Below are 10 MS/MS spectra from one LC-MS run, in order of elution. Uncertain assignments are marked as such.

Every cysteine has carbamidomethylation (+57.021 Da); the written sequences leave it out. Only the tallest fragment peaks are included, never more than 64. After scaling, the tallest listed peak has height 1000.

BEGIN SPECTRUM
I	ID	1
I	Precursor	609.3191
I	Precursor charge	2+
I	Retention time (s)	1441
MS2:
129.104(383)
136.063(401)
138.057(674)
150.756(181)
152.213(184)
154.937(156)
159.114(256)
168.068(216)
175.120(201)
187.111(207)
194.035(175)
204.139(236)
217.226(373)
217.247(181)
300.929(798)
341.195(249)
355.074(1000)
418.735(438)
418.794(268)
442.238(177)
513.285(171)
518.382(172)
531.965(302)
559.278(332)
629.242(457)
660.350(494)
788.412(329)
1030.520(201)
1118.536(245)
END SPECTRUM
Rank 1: VSGNAQFATHGK picked at isotope +1 [99%]
Mods: none | Elemental formula: C52H81N17O17 | Organism: Brochothrix thermosphacta | Order taken from the database: G3-A5, G11-K12
What each peak is:
y1-H2O 129.104
a2 159.114
b2 187.111
y2 204.139
y3 341.195
y4 442.238
y5 513.285
y11++ 559.278
y6 660.350
y7 788.412
y10 1030.520

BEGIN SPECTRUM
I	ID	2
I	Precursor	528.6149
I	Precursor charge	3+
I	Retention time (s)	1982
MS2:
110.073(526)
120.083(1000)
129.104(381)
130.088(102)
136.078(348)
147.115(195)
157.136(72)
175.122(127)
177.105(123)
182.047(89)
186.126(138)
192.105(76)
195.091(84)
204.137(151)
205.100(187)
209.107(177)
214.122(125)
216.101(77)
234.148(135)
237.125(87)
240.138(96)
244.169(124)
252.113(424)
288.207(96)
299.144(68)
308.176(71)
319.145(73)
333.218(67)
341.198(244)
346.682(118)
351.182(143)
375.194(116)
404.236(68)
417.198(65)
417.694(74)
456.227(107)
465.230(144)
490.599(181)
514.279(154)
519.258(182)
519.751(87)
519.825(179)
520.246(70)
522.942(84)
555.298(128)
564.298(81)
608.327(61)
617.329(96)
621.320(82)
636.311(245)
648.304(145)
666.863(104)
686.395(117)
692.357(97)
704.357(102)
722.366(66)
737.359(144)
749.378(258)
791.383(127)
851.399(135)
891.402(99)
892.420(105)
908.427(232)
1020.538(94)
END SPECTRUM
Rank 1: [Carbamyl]-AHVNVGTIGHVDHGK [85%]
Mods: carbamylation on the N-terminus | Elemental formula: C67H106N24O21 | Error: +16.7 ppm | Organism: Brochothrix thermosphacta | Order taken from the database: none
What each peak is:
immonium H 110.073
y1-H2O 129.104
y1-NH3 130.088
y1 147.115
y2-H2O 186.126
y2 204.137
b2 252.113
int(IGH) 308.176
y3 341.198
y6++ 346.682
b3 351.182
y7++ 375.194
y4 456.227
b4 465.230
y14+++ 490.599
parent-NH3+++ 522.942
y5 555.298
b5 564.298
y12-H2O++ 608.327
y12++ 617.329
b6 621.320
y13++ 666.863
y6 692.357
b7-H2O 704.357
b7 722.366
y7 749.378
y10 1020.538

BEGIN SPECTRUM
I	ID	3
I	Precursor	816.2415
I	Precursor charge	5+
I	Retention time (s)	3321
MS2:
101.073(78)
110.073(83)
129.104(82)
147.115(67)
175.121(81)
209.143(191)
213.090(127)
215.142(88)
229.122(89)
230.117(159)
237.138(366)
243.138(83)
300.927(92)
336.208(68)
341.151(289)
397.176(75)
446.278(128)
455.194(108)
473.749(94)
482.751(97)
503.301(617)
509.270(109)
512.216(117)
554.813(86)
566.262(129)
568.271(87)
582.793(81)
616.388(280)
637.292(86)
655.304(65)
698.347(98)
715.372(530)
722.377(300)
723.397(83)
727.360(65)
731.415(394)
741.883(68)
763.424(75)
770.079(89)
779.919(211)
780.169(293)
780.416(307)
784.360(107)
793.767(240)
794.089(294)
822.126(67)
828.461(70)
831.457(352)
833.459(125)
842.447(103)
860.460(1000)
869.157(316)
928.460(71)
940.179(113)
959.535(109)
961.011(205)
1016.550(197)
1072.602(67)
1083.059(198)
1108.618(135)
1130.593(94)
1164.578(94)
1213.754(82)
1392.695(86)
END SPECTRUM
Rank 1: HVVGLEGANSAEIDPETKHPIIALLPDQNGVEDLGGTLR picked at isotope +2 [85%]
Mods: none | Elemental formula: C177H288N50O60 | Organism: Brochothrix thermosphacta | Order taken from the database: H1-V2, G4-A8, N9-S10, A11-E12, I13-D14, P15-I22, A23-L24, P26-Q28, G36-L38
What each peak is:
immonium Q 101.073
immonium H 110.073
y1 175.121
a2 209.143
int(DP) 213.090
int(TL) 215.142
int(ID) 229.122
b2 237.138
int(LE) 243.138
b3 336.208
int(PDQ) 341.151
y4 446.278
int(PDQN) 455.194
b10-H2O++ 473.749
b10++ 482.751
y5 503.301
b11-H2O++ 509.270
int(PDQNG) 512.216
b12++ 582.793
y6 616.388
y14-NH3++ 727.360
y7 731.415
b8 763.424
b22+++ 770.079
b24+++ 831.457
y8-H2O 842.447
y8 860.460
b25+++ 869.157
y9 959.535
y10 1016.550
y11 1130.593
b12 1164.578
b14 1392.695

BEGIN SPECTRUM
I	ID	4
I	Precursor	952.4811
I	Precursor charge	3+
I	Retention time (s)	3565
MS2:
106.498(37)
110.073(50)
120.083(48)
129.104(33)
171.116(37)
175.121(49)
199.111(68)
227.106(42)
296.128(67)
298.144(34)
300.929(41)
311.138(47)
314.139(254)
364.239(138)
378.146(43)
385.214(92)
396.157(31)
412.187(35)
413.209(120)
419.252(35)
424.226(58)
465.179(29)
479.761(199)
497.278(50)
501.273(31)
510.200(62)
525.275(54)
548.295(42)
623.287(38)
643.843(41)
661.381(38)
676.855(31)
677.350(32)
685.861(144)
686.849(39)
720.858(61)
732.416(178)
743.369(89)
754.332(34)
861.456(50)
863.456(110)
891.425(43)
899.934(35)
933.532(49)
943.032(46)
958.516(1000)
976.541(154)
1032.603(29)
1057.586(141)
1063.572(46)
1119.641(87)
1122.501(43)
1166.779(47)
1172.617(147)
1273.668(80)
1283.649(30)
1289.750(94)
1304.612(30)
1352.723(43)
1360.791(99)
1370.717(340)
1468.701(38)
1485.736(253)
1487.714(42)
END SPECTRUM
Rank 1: LLHPDGVMLSNGPGN[Ammonia-loss]PTDVPEALEMIR [20%] / LLHPDGVMLSN[Ammonia-loss]GPGNPTDVPEALEMIR [20%]
Positional isomers that this scan does not fully resolve.
What each peak is under the best match:
immonium H 110.073
int(PT-CO) 171.116
y1 175.121
int(PT) 199.111
int(PE) 227.106
int(N[Ammonia-loss]PT) 296.128
int(PEA) 298.144
int(PTD) 314.139
b3 364.239
int(PTDV) 413.209
y3 419.252
y8++ 479.761
y4 548.295
y5 661.381
y12-H2O++ 676.855
y12-NH3++ 677.350
y12++ 685.861
b7 732.416
b15++ 743.369
y7 861.456
b8 863.456
b18-NH3++ 891.425
b18++ 899.934
y8 958.516
b9 976.541
y9 1057.586
b10 1063.572
y10 1172.617
y11 1273.668
y12-H2O 1352.723
y12 1370.717
b15-NH3 1468.701
b15 1485.736

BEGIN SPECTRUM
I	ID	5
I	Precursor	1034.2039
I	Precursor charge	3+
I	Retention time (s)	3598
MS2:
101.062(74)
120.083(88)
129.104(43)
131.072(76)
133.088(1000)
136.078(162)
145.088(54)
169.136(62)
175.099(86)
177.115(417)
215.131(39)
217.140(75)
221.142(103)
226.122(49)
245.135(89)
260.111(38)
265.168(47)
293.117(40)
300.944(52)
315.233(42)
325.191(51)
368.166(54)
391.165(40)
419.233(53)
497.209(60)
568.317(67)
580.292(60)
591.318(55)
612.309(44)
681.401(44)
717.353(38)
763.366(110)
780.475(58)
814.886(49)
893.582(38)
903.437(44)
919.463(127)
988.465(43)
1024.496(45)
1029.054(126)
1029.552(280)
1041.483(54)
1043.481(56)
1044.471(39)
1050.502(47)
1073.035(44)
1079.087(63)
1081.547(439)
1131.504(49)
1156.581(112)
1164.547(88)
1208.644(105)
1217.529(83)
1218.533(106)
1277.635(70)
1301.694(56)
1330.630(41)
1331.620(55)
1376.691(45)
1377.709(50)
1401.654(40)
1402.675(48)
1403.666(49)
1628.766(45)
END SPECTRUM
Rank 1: FGYESVMQVPQVDKIVINMGVGDATSNAK picked at isotope +3 [80%] / FGYESVMQVPQ[Deamidated]VDKIVINMGVGDATSNAK picked at isotope +2 [10%]
Either deamidation, or the instrument picked a heavier isotope.
Organism: Brochothrix thermosphacta
What each peak is under the best match:
immonium F 120.083
y1-H2O 129.104
immonium Y 136.078
int(QVP) 325.191
b3 368.166
y4 419.233
b4 497.209
int(PQVDK) 568.317
y6 591.318
int(PQVDKI) 681.401
y8 763.366
y10 919.463
y20++ 1029.054
y20++ 13C 1029.552
b9 1041.483
y11 1050.502
b19-NH3++ 1081.547
y12 1164.547
y13 1277.635
y14 1376.691

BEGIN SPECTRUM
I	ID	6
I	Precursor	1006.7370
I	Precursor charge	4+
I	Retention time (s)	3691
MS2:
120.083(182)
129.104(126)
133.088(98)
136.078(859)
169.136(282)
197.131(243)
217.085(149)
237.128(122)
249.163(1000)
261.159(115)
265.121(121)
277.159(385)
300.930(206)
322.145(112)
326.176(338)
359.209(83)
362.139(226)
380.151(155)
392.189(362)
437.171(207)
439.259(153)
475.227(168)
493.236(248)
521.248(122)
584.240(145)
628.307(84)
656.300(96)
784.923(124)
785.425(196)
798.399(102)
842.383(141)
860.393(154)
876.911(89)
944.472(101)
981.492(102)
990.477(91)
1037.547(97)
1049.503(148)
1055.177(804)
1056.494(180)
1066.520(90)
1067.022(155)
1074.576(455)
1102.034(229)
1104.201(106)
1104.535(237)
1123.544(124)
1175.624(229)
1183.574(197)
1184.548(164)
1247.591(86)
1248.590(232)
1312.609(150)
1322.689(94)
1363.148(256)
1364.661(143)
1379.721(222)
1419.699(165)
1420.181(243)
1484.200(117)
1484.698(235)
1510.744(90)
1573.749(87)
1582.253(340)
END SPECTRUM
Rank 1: LYDTYGFPVELTEEYAEDQGLKVDHEAFEIEMNK picked at isotope +1 [90%]
Mods: none | Elemental formula: C181H264N40O62S | Organism: Brochothrix thermosphacta | Order taken from the database: L1-Y2, P8-V9, E10-L11, E17-D18, Q19-D24, H25-E26, A27-I30, E31-M32, N33-K34
What each peak is:
immonium F 120.083
y1-H2O 129.104
immonium Y 136.078
int(PV-CO) 169.136
int(PV) 197.131
int(DT) 217.085
int(TY-CO) 237.128
a2 249.163
y2 261.159
int(TY) 265.121
b2 277.159
int(TYG) 322.145
int(PVE) 326.176
int(YDT-H2O) 362.139
int(YDT) 380.151
b3 392.189
int(DTYG) 437.171
int(PVEL) 439.259
b4-H2O 475.227
b4 493.236
y4 521.248
a5 628.307
b5 656.300
b7-H2O 842.383
b7 860.393
y16++ 944.472
y8 981.492
y27+++ 1055.177
y18++ 1066.520
y18++ 13C 1067.022
y19++ 1102.034
y28+++ 1104.201
y28+++ 13C 1104.535
y20++ 1183.574
y10 1247.591
y10 13C 1248.590
y22++ 1312.609
y23++ 1363.148
y25++ 1484.200
y25++ 13C 1484.698
b13-H2O 1510.744
y27-NH3++ 1573.749
y27++ 1582.253

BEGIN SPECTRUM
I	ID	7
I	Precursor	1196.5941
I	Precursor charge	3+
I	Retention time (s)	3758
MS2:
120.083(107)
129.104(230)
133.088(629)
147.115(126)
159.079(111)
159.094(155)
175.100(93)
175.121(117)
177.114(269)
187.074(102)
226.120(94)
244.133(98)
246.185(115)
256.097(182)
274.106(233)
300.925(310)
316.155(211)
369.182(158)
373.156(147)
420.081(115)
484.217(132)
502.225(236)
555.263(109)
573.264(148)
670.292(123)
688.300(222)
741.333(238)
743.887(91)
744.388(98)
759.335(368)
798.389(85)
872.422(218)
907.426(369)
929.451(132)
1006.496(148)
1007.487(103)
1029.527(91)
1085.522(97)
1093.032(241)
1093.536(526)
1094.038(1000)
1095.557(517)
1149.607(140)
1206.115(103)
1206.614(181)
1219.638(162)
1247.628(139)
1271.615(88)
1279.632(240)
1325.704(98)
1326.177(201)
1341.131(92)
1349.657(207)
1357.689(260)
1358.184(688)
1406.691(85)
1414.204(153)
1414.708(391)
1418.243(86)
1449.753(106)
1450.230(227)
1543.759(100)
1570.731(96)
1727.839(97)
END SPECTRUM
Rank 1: DASLDWALGVM[Oxidation]NN[Deamidated]GNTVINHLTNLVGNNSSSDVK picked at isotope +1 [45%] / DASLDWALGVM[Oxidation]NNGNTVIN[Deamidated]HLTNLVGNNSSSDVK picked at isotope +1 [10%] / DASLDWALGVM[Oxidation]NNGNTVINHLTN[Deamidated]LVGNNSSSDVK picked at isotope +1 [10%] / DASLDWALGVM[Oxidation]NNGN[Deamidated]TVINHLTNLVGNNSSSDVK picked at isotope +1 [10%]
What each peak is under the best match:
y1-H2O 129.104
y1 147.115
a2 159.079
immonium W 159.094
b2 187.074
y2 246.185
b3-H2O 256.097
b3 274.106
int(SLD) 316.155
b4-H2O 369.182
int(DWA) 373.156
b5-H2O 484.217
b5 502.225
b6-H2O 670.292
b6 688.300
b7-H2O 741.333
b7 759.335
b8 872.422
y9 907.426
b9 929.451
y10 1006.496
y23++ 1206.614
y24-NH3++ 1271.615
y26-CH4SO++ 1326.177
y26-NH3++ 1349.657
y26++ 1358.184
y27++ 1414.708
y28++ 1450.230
y33-NH3++ 1727.839

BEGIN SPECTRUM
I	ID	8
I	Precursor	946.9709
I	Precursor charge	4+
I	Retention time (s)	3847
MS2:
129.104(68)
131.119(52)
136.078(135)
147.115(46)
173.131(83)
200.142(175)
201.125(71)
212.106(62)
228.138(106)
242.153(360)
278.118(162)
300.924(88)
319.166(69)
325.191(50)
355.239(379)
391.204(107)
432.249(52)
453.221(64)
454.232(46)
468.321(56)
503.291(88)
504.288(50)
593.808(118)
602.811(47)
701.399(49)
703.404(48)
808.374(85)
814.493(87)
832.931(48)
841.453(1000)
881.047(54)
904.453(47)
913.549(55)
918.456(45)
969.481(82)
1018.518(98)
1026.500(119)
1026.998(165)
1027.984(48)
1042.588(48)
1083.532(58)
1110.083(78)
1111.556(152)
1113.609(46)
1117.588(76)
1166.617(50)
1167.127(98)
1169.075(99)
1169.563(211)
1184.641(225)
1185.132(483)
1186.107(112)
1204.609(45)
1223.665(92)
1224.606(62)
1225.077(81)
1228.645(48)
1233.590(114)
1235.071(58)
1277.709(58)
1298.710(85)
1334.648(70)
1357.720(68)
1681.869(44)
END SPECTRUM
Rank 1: NLCEKYPIVSIEDGLDENDWDGFKELTVALGDK picked at isotope +2 [80%] / NLCEKYPIVSIEDGLDEN[Deamidated]DWDGFKELTVALGDK picked at isotope +1 [15%]
Either deamidation, or the instrument picked a heavier isotope.
Organism: Brochothrix thermosphacta
What each peak is under the best match:
y1-H2O 129.104
immonium Y 136.078
y1 147.115
a2 200.142
b2 228.138
int(ALG) 242.153
y3 319.166
y4 432.249
b7++ 453.221
y5 503.291
b10-H2O++ 593.808
b10++ 602.811
y7 703.404
b6 808.374
y16++ 904.453
b8 1018.518
y18++ 1026.500
y18++ 13C 1026.998
y20++ 1111.556
b9 1117.588
y21++ 1169.075
b10 1204.609
y22-H2O++ 1224.606
y22-NH3++ 1225.077
y22++ 1233.590
y12 1277.709

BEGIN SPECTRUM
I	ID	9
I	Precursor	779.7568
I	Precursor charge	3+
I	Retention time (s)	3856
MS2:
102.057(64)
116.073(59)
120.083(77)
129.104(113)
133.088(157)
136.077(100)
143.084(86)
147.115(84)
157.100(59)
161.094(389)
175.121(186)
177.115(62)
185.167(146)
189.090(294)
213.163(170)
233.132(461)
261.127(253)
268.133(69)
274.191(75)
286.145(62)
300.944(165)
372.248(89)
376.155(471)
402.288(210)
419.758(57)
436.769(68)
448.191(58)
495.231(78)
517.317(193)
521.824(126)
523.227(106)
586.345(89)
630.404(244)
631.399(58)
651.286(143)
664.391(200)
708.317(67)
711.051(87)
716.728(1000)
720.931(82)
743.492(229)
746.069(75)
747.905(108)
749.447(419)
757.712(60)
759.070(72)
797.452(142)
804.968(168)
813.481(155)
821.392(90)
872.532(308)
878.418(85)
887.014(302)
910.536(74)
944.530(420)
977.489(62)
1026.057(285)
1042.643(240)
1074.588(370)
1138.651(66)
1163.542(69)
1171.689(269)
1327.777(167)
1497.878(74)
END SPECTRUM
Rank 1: TSPYDFQGLGVEGLEILDKVR picked at isotope +1 [99%]
Mods: none | Elemental formula: C105H166N26O34 | Organism: Brochothrix thermosphacta | Order taken from the database: T1-S2, G10-V11, G13-L14
What each peak is:
immonium E 102.057
immonium F 120.083
int(GV-CO) 129.104
immonium Y 136.077
int(GV) 157.100
a2 161.094
y1 175.121
b2 189.090
int(PY-CO) 233.132
int(PY) 261.127
b3-H2O 268.133
y2 274.191
b3 286.145
y6++ 372.248
int(PYD) 376.155
y3 402.288
y7++ 436.769
int(DFQG) 448.191
y4 517.317
y9++ 521.824
int(PYDF) 523.227
y10++ 586.345
y5 630.404
int(PYDFQ) 651.286
y12++ 664.391
y19+++ 716.728
y13++ 720.931
y6 743.492
y14++ 749.447
y15-NH3++ 804.968
y15++ 813.481
y7 872.532
y16++ 887.014
y17++ 944.530
y18++ 1026.057
y9 1042.643
y19++ 1074.588
y10 1171.689
y12 1327.777
y14 1497.878

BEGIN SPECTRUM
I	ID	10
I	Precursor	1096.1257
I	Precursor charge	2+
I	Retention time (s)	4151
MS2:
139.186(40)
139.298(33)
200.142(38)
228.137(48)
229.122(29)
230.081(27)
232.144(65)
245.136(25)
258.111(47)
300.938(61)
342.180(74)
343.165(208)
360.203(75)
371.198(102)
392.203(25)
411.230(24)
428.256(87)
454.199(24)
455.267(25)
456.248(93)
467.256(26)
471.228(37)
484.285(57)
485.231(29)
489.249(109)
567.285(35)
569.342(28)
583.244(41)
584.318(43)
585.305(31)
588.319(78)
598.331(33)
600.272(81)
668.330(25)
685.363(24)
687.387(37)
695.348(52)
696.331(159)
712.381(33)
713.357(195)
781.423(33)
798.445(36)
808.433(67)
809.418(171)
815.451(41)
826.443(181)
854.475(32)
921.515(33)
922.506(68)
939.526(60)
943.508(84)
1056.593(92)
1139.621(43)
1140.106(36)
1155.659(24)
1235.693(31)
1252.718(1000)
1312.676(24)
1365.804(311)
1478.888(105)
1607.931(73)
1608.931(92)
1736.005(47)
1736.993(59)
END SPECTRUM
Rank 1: INN[Deamidated]IQEILPVLQQVVEQGR [65%] / IN[Deamidated]NIQEILPVLQQVVEQGR [30%]
Positional isomers that this scan does not fully resolve.
What each peak is under the best match:
a2 200.142
b2 228.137
int(N[Deamidated]I) 229.122
int(NN[Deamidated]) 230.081
y2 232.144
int(QE) 258.111
b3 343.165
y3 360.203
int(IQE) 371.198
a4 428.256
int(QQVV) 455.267
b4 456.248
int(NN[Deamidated]IQ) 471.228
int(IQEI) 484.285
y4 489.249
b5-NH3 567.285
b5 584.318
y5 588.319
a6 685.363
y6 687.387
b6-H2O 695.348
b6-NH3 696.331
b6 713.357
a7 798.445
b7-H2O 808.433
b7-NH3 809.418
y7 815.451
b7 826.443
b8-H2O 921.515
b8-NH3 922.506
b8 939.526
y8 943.508
y9 1056.593
y10 1155.659
y11-NH3 1235.693
y11 1252.718
y12 1365.804
y13 1478.888
y14 1607.931
y14 13C 1608.931
y15 1736.005

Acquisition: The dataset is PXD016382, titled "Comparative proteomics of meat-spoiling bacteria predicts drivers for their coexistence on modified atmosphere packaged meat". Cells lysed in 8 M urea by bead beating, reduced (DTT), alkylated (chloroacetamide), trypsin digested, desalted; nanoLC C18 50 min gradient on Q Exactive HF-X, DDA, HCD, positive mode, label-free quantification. Experimental condition: material: bacterial cells; medium: meat simulation medium; time: exponential growth phase. The proteins had been digested by trypsin. The mass spectrometer used was Q Exactive HF-X, with HCD as the fragmentation method.